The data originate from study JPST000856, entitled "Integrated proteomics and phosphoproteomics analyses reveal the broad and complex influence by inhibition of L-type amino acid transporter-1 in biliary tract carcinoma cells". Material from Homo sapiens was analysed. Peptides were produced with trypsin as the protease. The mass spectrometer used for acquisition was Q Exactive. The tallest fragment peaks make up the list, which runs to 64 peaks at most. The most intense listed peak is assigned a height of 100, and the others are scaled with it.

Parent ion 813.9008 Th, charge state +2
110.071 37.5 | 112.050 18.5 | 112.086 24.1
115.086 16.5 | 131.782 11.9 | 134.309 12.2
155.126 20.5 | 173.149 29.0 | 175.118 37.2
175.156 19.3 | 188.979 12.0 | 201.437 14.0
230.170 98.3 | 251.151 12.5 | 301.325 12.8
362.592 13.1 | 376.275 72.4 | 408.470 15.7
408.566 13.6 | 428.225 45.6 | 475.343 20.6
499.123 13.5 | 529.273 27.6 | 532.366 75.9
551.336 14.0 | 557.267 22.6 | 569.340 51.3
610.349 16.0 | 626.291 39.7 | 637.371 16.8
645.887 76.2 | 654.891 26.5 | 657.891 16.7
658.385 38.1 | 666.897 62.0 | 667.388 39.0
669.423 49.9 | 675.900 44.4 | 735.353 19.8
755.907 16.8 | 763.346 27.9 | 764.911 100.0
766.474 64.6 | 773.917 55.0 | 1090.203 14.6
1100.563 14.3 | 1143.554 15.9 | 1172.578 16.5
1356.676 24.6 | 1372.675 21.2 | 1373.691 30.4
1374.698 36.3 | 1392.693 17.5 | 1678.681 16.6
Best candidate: (ac)-SAARES(ph)HPHGVK(tmt) (99%)
Modifications: acetylation on the N-terminus, phosphorylation on S6 and a TMT 6/10/11-plex tag on K12 | Elemental formula: C63[13C]4H109N21[15N]O23P | Theoretical neutral mass: 1625.7878 Da | Error: -0.5 ppm | Share of listed intensity explained: 42% | Bonds covered: 7 of 11 | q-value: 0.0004 | Protein match: Small acidic protein (SMAP, O00193) | Residues whose order the peaks leave open: S1-R4, S6-H7
Peaks accounted for:
110.071 37.5 immonium H | 112.050 18.5 ? | 112.086 24.1 immonium R-NH3
115.086 16.5 ? | 131.782 11.9 ? | 134.309 12.2 ?
155.126 20.5 ? | 173.149 29.0 ? | 175.118 37.2 ?
175.156 19.3 ? | 188.979 12.0 ? | 201.437 14.0 ?
230.170 98.3 whole tag | 251.151 12.5 ? | 301.325 12.8 ?
362.592 13.1 ? | 376.275 72.4 y1 | 408.470 15.7 ?
408.566 13.6 ? | 428.225 45.6 b4 | 475.343 20.6 y2
499.123 13.5 ? | 529.273 27.6 a5 | 532.366 75.9 y3
551.336 14.0 ? | 557.267 22.6 b5 | 569.340 51.3 ?
610.349 16.0 ? | 626.291 39.7 b6-H3PO4 | 637.371 16.8 ?
645.887 76.2 ? | 654.891 26.5 ? | 657.891 16.7 ?
658.385 38.1 ? | 666.897 62.0 ? | 667.388 39.0 ?
669.423 49.9 y4 | 675.900 44.4 ? | 735.353 19.8 ?
755.907 16.8 ? | 763.346 27.9 b7-H3PO4 | 764.911 100.0 parent-H3PO4++
766.474 64.6 y5 | 773.917 55.0 ? | 1090.203 14.6 ?
1100.563 14.3 ? | 1143.554 15.9 ? | 1172.578 16.5 ?
1356.676 24.6 ? | 1372.675 21.2 ? | 1373.691 30.4 ?
1374.698 36.3 ? | 1392.693 17.5 ? | 1678.681 16.6 ?